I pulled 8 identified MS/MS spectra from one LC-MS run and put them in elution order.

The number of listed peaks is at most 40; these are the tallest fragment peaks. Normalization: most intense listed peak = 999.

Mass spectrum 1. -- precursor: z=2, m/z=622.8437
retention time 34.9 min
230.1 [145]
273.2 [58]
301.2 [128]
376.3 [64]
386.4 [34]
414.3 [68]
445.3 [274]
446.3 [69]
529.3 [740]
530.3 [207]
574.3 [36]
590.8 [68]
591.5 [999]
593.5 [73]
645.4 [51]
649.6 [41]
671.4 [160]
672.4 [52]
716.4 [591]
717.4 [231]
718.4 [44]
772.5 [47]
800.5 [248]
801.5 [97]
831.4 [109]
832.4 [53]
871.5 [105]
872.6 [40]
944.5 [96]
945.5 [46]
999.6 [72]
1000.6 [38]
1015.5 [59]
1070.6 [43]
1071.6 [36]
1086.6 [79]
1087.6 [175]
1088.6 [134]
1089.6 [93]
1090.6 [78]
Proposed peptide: [+229.1629]-ALDAAEAQAR
Confidence: very strong
Calculated monoisotopic mass: 1243.6724 Da; Explained intensity: 64%; Source protein: GB1/RHD3-type G domain-containing protein (PECAL_3P25230, A0A8J2WYD6)
Assignments:
230.1 [145] ?
273.2 [58] a1
301.2 [128] b1
376.3 [64] ?
386.4 [34] a2
414.3 [68] b2
445.3 [274] y4
446.3 [69] y4 M+1
529.3 [740] b3
530.3 [207] b3 M+1
574.3 [36] y5
590.8 [68] ?
591.5 [999] ?
593.5 [73] ?
645.4 [51] y6
649.6 [41] ?
671.4 [160] b5
672.4 [52] b5 M+1
716.4 [591] y7
717.4 [231] y7 M+1
718.4 [44] ?
772.5 [47] a6
800.5 [248] b6
801.5 [97] b6 M+1
831.4 [109] y8
832.4 [53] y8 M+1
871.5 [105] b7
872.6 [40] b7 M+1
944.5 [96] y9
945.5 [46] y9 M+1
999.6 [72] b8
1000.6 [38] b8 M+1
1015.5 [59] ?
1070.6 [43] b9
1071.6 [36] b9 M+1
1086.6 [79] ?
1087.6 [175] ?
1088.6 [134] ?
1089.6 [93] ?
1090.6 [78] ?

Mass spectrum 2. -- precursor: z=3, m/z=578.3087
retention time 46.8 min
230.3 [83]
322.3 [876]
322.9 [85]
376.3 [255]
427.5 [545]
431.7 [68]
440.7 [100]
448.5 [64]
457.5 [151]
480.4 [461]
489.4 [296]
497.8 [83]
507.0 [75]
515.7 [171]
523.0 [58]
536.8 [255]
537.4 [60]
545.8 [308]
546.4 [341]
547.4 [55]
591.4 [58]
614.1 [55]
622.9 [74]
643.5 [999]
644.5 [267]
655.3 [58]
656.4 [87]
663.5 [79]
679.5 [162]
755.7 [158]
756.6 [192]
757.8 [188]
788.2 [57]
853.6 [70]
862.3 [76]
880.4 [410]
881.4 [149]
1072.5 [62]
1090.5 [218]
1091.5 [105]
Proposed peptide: [+229.1629]-C[+57.0215]GDC[+57.0215]GTPLPGIK[+229.1629]
Confidence: very strong
Calculated monoisotopic mass: 1731.9054 Da; Explained intensity: 81%; Source protein: Ribosomal protein L34 (PCAL00307_LOCUS20760, A0A6S8Y412)
Assignments:
230.3 [83] ?
322.3 [876] y4(2+)
322.9 [85] ?
376.3 [255] y1
427.5 [545] y6(2+)
431.7 [68] b6-H2O(2+)
440.7 [100] b6(2+)
448.5 [64] ?
457.5 [151] ?
480.4 [461] b7-H2O(2+)
489.4 [296] y2
497.8 [83] ?
507.0 [75] ?
515.7 [171] ?
523.0 [58] ?
536.8 [255] b8-H2O(2+)
537.4 [60] ?
545.8 [308] b8(2+)
546.4 [341] y3
547.4 [55] y3 M+1
591.4 [58] ?
614.1 [55] ?
622.9 [74] b10(2+)
643.5 [999] y4
644.5 [267] y4 M+1
655.3 [58] ?
656.4 [87] ?
663.5 [79] y11-H2O(2+)
679.5 [162] b11(2+)
755.7 [158] ?
756.6 [192] y5
757.8 [188] ?
788.2 [57] ?
853.6 [70] y6
862.3 [76] b6-H2O
880.4 [410] b6
881.4 [149] b6 M+1
1072.5 [62] b8-H2O
1090.5 [218] b8
1091.5 [105] b8 M+1

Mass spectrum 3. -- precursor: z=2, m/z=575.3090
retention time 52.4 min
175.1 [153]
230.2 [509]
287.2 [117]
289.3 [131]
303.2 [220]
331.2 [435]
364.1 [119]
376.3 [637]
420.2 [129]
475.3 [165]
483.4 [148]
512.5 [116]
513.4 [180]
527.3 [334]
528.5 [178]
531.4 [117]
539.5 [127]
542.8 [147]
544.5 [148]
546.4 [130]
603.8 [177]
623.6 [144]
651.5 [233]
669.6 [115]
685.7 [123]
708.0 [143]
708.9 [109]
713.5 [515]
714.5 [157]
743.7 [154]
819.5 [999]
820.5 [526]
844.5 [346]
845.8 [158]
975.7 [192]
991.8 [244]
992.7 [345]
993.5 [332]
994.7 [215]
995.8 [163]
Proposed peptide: [+229.1629]-TPVWMMR
Confidence: strong
Calculated monoisotopic mass: 1148.6037 Da; Explained intensity: 43%
Assignments:
175.1 [153] y1
230.2 [509] ?
287.2 [117] ?
289.3 [131] ?
303.2 [220] a1
331.2 [435] b1
364.1 [119] ?
376.3 [637] ?
420.2 [129] y3-NH3
475.3 [165] ?
483.4 [148] ?
512.5 [116] ?
513.4 [180] ?
527.3 [334] b3
528.5 [178] ?
531.4 [117] ?
539.5 [127] ?
542.8 [147] ?
544.5 [148] ?
546.4 [130] ?
603.8 [177] ?
623.6 [144] y4
651.5 [233] ?
669.6 [115] ?
685.7 [123] ?
708.0 [143] ?
708.9 [109] ?
713.5 [515] b4
714.5 [157] b4 M+1
743.7 [154] ?
819.5 [999] y6
820.5 [526] y6 M+1
844.5 [346] b5
845.8 [158] ?
975.7 [192] b6
991.8 [244] ?
992.7 [345] ?
993.5 [332] ?
994.7 [215] ?
995.8 [163] ?

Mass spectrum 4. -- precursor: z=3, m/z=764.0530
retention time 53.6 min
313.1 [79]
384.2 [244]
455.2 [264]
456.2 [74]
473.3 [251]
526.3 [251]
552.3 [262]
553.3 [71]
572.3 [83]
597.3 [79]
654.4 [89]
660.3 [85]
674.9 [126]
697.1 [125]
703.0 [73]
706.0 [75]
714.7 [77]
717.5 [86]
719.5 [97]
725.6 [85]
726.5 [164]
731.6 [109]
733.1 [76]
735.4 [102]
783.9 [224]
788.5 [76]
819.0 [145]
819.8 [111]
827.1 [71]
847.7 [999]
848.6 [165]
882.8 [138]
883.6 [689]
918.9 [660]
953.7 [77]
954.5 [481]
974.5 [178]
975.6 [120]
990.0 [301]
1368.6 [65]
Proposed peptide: [+42.0106]-AAQAAAAGAAFEQDIHHDPK[+229.1629]
Confidence: strong
Calculated monoisotopic mass: 2289.1341 Da; Explained intensity: 57%; Source protein: Glycerol-3-phosphate dehydrogenase [NAD(+)] (PECAL_1P09890, A0A8J2S572)
Assignments:
313.1 [79] b3
384.2 [244] b4
455.2 [264] b5
456.2 [74] b5 M+1
473.3 [251] y2
526.3 [251] b6
552.3 [262] ?
553.3 [71] ?
572.3 [83] ?
597.3 [79] b7
654.4 [89] b8
660.3 [85] y17(3+)
674.9 [126] ?
697.1 [125] ?
703.0 [73] y18(3+)
706.0 [75] b15-H2O(2+)
714.7 [77] b15(2+)
717.5 [86] ?
719.5 [97] ?
725.6 [85] y4
726.5 [164] y19(3+)
731.6 [109] ?
733.1 [76] ?
735.4 [102] ?
783.9 [224] ?
788.5 [76] ?
819.0 [145] y12(2+)
819.8 [111] ?
827.1 [71] ?
847.7 [999] y13(2+)
848.6 [165] ?
882.8 [138] y14(2+)
883.6 [689] ?
918.9 [660] y15(2+)
953.7 [77] ?
954.5 [481] ?
974.5 [178] ?
975.6 [120] y6
990.0 [301] y17(2+)
1368.6 [65] ?

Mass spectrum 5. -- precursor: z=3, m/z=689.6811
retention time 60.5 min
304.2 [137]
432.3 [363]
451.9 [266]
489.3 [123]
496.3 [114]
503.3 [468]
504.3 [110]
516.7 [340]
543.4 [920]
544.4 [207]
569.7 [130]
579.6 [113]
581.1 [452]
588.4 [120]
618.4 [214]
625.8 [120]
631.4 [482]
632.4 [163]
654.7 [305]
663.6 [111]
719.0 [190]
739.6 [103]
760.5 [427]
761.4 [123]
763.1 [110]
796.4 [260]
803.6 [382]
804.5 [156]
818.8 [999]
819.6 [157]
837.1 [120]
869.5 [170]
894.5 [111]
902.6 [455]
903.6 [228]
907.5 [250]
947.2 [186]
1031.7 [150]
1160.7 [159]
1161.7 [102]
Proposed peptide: [+229.1629]-EAIPYVEEFEQAQER
Confidence: very strong
Calculated monoisotopic mass: 2066.0159 Da; Explained intensity: 81%
Assignments:
304.2 [137] y2
432.3 [363] y3
451.9 [266] b6(2+)
489.3 [123] ?
496.3 [114] ?
503.3 [468] y4
504.3 [110] y4 M+1
516.7 [340] b7(2+)
543.4 [920] b3
544.4 [207] b3 M+1
569.7 [130] ?
579.6 [113] ?
581.1 [452] b8(2+)
588.4 [120] ?
618.4 [214] ?
625.8 [120] ?
631.4 [482] y5
632.4 [163] y5 M+1
654.7 [305] b9(2+)
663.6 [111] ?
719.0 [190] b10(2+)
739.6 [103] ?
760.5 [427] y6
761.4 [123] y6 M+1
763.1 [110] y12(2+)
796.4 [260] ?
803.6 [382] b5
804.5 [156] b5 M+1
818.8 [999] b12(2+)
819.6 [157] ?
837.1 [120] ?
869.5 [170] ?
894.5 [111] ?
902.6 [455] b6
903.6 [228] b6 M+1
907.5 [250] y7
947.2 [186] b14(2+)
1031.7 [150] b7
1160.7 [159] b8
1161.7 [102] b8 M+1

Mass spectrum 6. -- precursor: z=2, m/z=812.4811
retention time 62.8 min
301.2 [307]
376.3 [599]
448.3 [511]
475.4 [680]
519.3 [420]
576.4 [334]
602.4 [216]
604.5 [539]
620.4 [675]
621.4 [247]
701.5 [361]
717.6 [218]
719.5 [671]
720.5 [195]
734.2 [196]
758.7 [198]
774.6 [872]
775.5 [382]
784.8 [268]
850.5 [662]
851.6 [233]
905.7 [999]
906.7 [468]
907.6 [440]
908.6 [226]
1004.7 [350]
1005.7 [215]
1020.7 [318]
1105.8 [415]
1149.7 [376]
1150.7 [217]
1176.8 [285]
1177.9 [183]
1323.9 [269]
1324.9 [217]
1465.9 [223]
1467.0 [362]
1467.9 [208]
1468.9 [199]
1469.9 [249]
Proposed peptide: [+229.1629]-AFATVMGIEVK[+229.1629]
Confidence: very strong
Calculated monoisotopic mass: 1622.9471 Da; Explained intensity: 81%; Source protein: OsmC-like protein (PCAL00307_LOCUS17919, A0A7S4EB97)
Assignments:
301.2 [307] b1
376.3 [599] y1
448.3 [511] b2
475.4 [680] y2
519.3 [420] b3
576.4 [334] ?
602.4 [216] b4-H2O
604.5 [539] y3
620.4 [675] b4
621.4 [247] b4 M+1
701.5 [361] b5-H2O
717.6 [218] y4
719.5 [671] b5
720.5 [195] b5 M+1
734.2 [196] ?
758.7 [198] ?
774.6 [872] y5
775.5 [382] y5 M+1
784.8 [268] ?
850.5 [662] b6
851.6 [233] b6 M+1
905.7 [999] y6
906.7 [468] y6 M+1
907.6 [440] ?
908.6 [226] ?
1004.7 [350] y7
1005.7 [215] y7 M+1
1020.7 [318] b8
1105.8 [415] y8
1149.7 [376] b9
1150.7 [217] b9 M+1
1176.8 [285] y9
1177.9 [183] y9 M+1
1323.9 [269] y10
1324.9 [217] y10 M+1
1465.9 [223] ?
1467.0 [362] ?
1467.9 [208] ?
1468.9 [199] ?
1469.9 [249] ?

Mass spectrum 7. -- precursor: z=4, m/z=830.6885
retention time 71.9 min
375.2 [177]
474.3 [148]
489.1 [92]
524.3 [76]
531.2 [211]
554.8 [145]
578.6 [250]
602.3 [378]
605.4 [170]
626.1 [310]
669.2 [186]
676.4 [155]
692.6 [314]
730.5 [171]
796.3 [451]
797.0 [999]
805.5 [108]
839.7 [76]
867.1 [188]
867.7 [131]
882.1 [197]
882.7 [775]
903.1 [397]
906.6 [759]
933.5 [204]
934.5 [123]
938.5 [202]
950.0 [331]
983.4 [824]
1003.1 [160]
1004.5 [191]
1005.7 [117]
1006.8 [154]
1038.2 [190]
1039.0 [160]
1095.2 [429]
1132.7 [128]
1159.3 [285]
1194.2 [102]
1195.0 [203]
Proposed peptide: [+229.1629]-FSAVEAAAAADK[+229.1629]AAAAEALQAQEAMVAER
Confidence: strong
Calculated monoisotopic mass: 3318.7284 Da; Explained intensity: 26%
Assignments:
375.2 [177] y3
474.3 [148] y4
489.1 [92] b8(2+)
524.3 [76] b9(2+)
531.2 [211] ?
554.8 [145] ?
578.6 [250] ?
602.3 [378] ?
605.4 [170] y5
626.1 [310] ?
669.2 [186] ?
676.4 [155] y6
692.6 [314] ?
730.5 [171] ?
796.3 [451] b12(2+)
797.0 [999] ?
805.5 [108] y7
839.7 [76] ?
867.1 [188] b14(2+)
867.7 [131] ?
882.1 [197] ?
882.7 [775] ?
903.1 [397] ?
906.6 [759] ?
933.5 [204] y8
934.5 [123] y8 M+1
938.5 [202] b16(2+)
950.0 [331] ?
983.4 [824] ?
1003.1 [160] ?
1004.5 [191] y9
1005.7 [117] y9 M+1
1006.8 [154] ?
1038.2 [190] b18(2+)
1039.0 [160] ?
1095.2 [429] ?
1132.7 [128] y10
1159.3 [285] ?
1194.2 [102] b21(2+)
1195.0 [203] ?

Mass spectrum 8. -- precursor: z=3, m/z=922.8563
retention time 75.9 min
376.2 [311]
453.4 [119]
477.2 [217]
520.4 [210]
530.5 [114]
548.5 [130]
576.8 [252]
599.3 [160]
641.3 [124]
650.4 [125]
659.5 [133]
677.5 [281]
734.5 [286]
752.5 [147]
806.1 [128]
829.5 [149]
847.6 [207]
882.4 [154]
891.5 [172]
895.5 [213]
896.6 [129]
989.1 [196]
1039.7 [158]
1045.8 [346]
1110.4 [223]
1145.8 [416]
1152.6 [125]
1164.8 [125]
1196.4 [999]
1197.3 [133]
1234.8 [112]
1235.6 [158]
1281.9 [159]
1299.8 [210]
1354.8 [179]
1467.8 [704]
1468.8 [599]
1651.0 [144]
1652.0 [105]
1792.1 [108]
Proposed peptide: [+229.1629]-LANAPDDILSDIPLIEGLEATK[+229.1629]
Confidence: strong
Calculated monoisotopic mass: 2765.5468 Da; Explained intensity: 77%
Assignments:
376.2 [311] y1
453.4 [119] ?
477.2 [217] y2
520.4 [210] b8(2+)
530.5 [114] y3-H2O
548.5 [130] y3
576.8 [252] b9(2+)
599.3 [160] b4
641.3 [124] ?
650.4 [125] y10(2+)
659.5 [133] y4-H2O
677.5 [281] y4
734.5 [286] b12(2+)
752.5 [147] ?
806.1 [128] ?
829.5 [149] y6-H2O
847.6 [207] y6
882.4 [154] ?
891.5 [172] ?
895.5 [213] ?
896.6 [129] ?
989.1 [196] b17(2+)
1039.7 [158] b8
1045.8 [346] b18(2+)
1110.4 [223] b19(2+)
1145.8 [416] b20(2+)
1152.6 [125] b9
1164.8 [125] ?
1196.4 [999] b21(2+)
1197.3 [133] ?
1234.8 [112] ?
1235.6 [158] ?
1281.9 [159] y10-H2O
1299.8 [210] y10
1354.8 [179] b11
1467.8 [704] b12
1468.8 [599] b12 M+1
1651.0 [144] ?
1652.0 [105] ?
1792.1 [108] ?

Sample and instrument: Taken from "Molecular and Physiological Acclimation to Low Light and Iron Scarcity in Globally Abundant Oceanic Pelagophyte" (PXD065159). The sample derives from Pelagomonas calceolata. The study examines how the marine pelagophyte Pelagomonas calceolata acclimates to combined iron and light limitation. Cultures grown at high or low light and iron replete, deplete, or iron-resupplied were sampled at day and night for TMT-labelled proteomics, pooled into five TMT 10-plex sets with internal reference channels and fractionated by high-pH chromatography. Cell pellets lysed, proteins reduced, alkylated, trypsin digested, C18 desalted, TMT10plex labelled with pooled reference channels, five sets fractionated by high-pH C18 and analysed on an LTQ Orbitrap Velos. The sample: strain: CCMP1756; material: cells; medium: Aquil synthetic seawater; mixed conditions: iron replete, deplete and resupply at high and low light, day and night, plus pooled reference; fraction: 9. Cleavage enzyme: trypsin. Recorded with CID fragmentation (instrument: LTQ Orbitrap Velos). Fragments were measured at unit resolution, so match them within 0.5 m/z.